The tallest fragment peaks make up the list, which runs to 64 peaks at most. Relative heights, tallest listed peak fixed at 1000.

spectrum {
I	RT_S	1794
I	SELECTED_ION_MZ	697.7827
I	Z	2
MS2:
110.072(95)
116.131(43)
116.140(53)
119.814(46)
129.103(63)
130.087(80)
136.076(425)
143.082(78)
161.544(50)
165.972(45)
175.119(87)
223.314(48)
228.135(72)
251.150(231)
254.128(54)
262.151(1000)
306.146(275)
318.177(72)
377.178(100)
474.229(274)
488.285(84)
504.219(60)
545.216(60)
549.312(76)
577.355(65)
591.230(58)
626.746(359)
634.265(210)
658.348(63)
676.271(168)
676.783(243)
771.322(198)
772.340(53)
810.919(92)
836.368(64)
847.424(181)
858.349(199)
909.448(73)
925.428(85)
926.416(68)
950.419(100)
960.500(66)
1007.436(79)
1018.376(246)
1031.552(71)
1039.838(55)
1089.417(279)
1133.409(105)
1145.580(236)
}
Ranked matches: {"(carb)-VYAC(cam)SHC(cam)PDSR": "99%"}
Modified residues: carbamylation on the N-terminus, carbamidomethylation on C4 and carbamidomethylation on C7
Formula: C55H83N19O20S2
Calculated mass: 1393.5503 Da
From protein: Zinc finger protein 532 (ZNF532, Q9HCE3)
Assignments: 110.072 Imm-H, 136.076 Imm-Y, 143.082 b1, 175.119 y1, 262.151 y2, 306.146 b2, 377.178 b3, 474.229 y4, 545.216 y9++, 626.746 y10++, 634.265 y5, 771.322 y6, 858.349 y7, 1018.376 b8, 1089.417 y9, 1133.409 b9

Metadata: Sampled organism(s): Homo sapiens. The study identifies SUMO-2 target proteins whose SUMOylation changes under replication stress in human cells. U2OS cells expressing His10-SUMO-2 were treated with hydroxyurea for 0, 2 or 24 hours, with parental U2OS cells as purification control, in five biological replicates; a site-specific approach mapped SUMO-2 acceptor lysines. Sample conditions: strain: U2OS; treatment: hydroxyurea; time: 24 h; extract: His10-SUMO-2 conjugate purification (denaturing). Proteins were subjected to digestion with trypsin. Fragmented by HCD.